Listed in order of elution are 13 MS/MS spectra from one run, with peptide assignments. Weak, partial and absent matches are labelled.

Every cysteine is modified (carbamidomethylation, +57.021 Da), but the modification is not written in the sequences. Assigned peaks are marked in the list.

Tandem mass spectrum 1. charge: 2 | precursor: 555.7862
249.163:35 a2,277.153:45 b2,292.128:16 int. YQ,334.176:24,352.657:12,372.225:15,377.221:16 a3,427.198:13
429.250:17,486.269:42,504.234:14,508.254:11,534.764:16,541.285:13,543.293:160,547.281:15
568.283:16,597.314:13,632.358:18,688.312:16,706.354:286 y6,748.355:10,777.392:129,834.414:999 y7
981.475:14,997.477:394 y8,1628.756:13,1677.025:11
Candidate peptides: {"LYQEAVEMK": "doubtful", "LYGTQFPER": "doubtful"}
Different peptides fit this precursor.

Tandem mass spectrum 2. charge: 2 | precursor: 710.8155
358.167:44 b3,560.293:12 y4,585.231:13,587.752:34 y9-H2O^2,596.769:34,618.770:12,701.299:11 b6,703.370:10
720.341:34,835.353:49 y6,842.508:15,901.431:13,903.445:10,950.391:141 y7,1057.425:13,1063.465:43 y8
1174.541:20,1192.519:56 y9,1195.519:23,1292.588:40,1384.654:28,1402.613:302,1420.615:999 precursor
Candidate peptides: {"EVEIDDCTFHR": "confident"}
Calculated monoisotopic mass: 1419.6089 Da
Bond coverage: 6 of 10
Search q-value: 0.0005

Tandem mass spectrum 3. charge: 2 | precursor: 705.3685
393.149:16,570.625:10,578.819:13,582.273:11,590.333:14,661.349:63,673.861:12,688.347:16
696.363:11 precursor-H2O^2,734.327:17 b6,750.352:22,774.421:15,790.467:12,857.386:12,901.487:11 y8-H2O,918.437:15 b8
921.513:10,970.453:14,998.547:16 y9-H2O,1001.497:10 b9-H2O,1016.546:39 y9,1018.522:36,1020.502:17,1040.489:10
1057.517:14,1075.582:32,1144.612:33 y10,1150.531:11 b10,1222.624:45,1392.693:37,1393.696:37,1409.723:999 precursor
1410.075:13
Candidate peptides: {"HQQPENLATMLK": "fairly confident"}
Calculated monoisotopic mass: 1408.7133 Da
Bond coverage: 5 of 11
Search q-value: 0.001

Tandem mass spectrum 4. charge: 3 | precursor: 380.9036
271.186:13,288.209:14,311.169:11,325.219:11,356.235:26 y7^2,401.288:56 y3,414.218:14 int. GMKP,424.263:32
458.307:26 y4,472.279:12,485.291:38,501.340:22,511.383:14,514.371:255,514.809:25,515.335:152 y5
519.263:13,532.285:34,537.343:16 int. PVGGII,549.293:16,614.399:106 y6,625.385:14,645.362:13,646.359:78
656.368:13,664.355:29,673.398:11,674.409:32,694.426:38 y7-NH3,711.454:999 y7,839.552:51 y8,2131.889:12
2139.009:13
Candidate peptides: {"LGMKPVGGIIR": "confident"}
Calculated monoisotopic mass: 1139.6849 Da
Bond coverage: 6 of 10
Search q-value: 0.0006

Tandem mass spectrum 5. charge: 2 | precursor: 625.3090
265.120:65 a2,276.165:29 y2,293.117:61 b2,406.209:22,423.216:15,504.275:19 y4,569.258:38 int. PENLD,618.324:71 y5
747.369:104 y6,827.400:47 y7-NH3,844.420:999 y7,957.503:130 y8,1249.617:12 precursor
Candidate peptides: {"EYLPENLDTR": "confident"}
Calculated monoisotopic mass: 1248.5986 Da
Bond coverage: 6 of 9
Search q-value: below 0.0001

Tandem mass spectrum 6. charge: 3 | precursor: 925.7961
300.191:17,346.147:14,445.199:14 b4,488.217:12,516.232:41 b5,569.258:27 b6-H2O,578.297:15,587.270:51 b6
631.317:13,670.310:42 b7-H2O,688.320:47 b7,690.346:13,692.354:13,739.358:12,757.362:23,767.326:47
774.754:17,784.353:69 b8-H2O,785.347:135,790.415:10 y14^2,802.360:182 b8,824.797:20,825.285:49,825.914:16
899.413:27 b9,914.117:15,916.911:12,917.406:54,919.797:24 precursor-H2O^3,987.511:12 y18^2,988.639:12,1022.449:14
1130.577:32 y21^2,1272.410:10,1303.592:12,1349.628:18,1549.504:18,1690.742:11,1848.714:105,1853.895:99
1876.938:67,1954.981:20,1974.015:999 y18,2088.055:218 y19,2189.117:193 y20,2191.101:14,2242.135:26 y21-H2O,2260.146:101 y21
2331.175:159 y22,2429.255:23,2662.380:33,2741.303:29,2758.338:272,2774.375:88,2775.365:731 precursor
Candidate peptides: {"TEDVAATNPPEAEPVAVEEPKVEEPK": "fairly confident"}
Calculated monoisotopic mass: 2774.3498 Da
Bond coverage: 7 of 25
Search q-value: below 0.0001

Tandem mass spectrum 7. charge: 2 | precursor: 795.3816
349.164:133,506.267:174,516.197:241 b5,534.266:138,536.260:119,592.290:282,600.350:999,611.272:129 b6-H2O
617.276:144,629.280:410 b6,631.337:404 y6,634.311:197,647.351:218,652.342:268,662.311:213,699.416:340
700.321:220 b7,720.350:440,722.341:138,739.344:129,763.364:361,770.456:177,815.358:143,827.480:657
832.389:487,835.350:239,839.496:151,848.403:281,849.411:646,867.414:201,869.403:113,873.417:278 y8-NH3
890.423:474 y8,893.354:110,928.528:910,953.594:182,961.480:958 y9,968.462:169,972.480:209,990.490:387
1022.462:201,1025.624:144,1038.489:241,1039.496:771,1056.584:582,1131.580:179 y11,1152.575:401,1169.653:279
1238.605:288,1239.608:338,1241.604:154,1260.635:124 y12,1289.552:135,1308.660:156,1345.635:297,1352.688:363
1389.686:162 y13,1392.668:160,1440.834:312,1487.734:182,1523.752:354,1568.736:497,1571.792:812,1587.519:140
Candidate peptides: {"AEEEGIACVENIAGK": "confident"}
Calculated monoisotopic mass: 1588.7403 Da
Bond coverage: 7 of 14
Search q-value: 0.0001

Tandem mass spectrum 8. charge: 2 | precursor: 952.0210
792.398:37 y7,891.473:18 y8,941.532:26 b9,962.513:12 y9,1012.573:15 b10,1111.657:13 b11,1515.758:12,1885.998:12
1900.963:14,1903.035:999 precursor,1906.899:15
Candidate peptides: {"IKVEDAATLAVNPATAYR": "tentative"}

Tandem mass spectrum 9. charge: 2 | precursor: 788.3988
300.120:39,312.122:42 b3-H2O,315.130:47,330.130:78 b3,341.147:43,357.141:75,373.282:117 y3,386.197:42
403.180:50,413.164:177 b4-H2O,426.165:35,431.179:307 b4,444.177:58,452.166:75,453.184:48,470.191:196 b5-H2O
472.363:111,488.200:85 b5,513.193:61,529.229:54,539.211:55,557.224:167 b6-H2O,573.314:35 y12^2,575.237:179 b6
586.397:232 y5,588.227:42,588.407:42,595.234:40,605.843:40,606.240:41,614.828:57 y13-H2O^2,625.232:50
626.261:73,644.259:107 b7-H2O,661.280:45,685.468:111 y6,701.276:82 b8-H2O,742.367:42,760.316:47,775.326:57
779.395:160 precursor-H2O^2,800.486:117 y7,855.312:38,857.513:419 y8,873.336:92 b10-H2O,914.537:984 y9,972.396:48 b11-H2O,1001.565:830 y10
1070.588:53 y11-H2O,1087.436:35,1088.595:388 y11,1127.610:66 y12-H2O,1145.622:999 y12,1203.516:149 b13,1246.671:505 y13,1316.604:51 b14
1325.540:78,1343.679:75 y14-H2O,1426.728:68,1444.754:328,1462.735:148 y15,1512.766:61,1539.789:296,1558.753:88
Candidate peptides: {"(+42.01)-ATDTGSSGGDVNVLLK": "confident"}
Calculated monoisotopic mass: 1574.7788 Da
Bond coverage: 12 of 15
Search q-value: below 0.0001

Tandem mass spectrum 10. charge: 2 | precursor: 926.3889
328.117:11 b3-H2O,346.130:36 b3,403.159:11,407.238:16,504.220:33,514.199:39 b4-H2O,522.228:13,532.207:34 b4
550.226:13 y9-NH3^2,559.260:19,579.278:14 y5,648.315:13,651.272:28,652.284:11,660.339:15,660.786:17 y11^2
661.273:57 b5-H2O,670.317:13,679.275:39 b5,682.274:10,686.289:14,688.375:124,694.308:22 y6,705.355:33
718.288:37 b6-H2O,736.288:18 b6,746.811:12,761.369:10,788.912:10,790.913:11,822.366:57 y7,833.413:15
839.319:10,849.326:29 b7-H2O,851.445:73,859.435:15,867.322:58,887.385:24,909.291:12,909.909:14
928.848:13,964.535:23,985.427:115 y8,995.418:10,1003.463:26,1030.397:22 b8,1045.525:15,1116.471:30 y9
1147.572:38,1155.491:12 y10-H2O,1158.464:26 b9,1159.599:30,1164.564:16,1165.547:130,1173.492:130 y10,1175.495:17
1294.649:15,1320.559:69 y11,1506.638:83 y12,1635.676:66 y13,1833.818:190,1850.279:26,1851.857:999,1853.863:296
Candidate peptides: {"ESEWFGMYQDGDPYK": "confident"}
Calculated monoisotopic mass: 1850.7458 Da
Bond coverage: 9 of 14
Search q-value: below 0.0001

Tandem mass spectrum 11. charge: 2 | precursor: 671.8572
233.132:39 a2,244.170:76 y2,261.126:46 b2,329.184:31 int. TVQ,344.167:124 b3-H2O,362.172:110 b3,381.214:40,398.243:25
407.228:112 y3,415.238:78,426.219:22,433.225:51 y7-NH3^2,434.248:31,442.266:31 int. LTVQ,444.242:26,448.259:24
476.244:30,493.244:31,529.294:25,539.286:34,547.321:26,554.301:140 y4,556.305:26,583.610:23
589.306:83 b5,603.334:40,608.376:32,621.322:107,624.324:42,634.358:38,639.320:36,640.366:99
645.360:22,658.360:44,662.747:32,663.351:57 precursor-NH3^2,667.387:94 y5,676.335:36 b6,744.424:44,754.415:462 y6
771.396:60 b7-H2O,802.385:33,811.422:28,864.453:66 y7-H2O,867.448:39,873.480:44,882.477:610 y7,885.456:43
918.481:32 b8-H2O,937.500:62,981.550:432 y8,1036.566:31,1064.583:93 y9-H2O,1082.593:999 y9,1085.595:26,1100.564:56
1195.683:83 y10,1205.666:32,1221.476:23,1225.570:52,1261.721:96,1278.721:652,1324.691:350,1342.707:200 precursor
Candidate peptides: {"M(+15.99)LTVQSIFYPK": "confident"}
Calculated monoisotopic mass: 1341.7003 Da
Bond coverage: 9 of 10
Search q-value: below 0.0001

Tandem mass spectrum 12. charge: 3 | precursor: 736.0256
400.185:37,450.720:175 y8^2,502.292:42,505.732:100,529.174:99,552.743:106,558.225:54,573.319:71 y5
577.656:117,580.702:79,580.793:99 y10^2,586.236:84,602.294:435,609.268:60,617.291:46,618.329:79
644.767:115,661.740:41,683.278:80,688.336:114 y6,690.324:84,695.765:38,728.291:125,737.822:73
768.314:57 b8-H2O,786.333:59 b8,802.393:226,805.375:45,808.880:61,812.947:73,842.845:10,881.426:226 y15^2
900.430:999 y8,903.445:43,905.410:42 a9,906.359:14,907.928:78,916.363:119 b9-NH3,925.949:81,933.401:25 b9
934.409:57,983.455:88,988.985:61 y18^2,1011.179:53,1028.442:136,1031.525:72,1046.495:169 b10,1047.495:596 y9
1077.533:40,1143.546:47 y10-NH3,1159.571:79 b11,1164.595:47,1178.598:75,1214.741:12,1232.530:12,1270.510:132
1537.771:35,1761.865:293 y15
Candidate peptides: {"QTGASPEDFIIFPDDAHFAK": "fairly confident"}
Calculated monoisotopic mass: 2205.0378 Da
Bond coverage: 9 of 19
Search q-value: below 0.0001

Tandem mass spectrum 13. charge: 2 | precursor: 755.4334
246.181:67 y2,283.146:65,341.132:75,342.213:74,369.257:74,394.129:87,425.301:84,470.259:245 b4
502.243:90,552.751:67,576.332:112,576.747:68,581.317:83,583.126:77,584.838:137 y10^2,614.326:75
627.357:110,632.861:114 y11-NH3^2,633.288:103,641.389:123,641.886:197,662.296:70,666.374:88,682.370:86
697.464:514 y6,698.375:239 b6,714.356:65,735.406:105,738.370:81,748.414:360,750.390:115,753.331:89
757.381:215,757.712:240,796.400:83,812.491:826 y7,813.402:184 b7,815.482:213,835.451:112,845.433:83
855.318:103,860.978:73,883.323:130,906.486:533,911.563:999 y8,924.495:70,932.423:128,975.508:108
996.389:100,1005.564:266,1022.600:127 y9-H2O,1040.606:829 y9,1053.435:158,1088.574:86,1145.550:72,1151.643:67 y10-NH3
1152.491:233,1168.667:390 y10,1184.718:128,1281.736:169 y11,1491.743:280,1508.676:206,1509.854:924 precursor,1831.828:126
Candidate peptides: {"VELQEVDPLQIVK": "confident"}
Calculated monoisotopic mass: 1508.8450 Da
Bond coverage: 7 of 12
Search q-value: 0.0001

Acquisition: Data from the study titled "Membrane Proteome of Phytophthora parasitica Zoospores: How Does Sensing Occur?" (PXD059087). Taxon: Phytophthora nicotianae. The sample: material: zoospore flagella membrane fraction; time: zoospore stage; medium: V8 liquid medium, then 2% water agar for 7 days, zoospores released in water; extract: membrane-enriched (Mem-PER), SDS-PAGE gel band in-gel tryptic digest. Digestion was done with trypsin. The mass spectrometer was timsTOF Pro.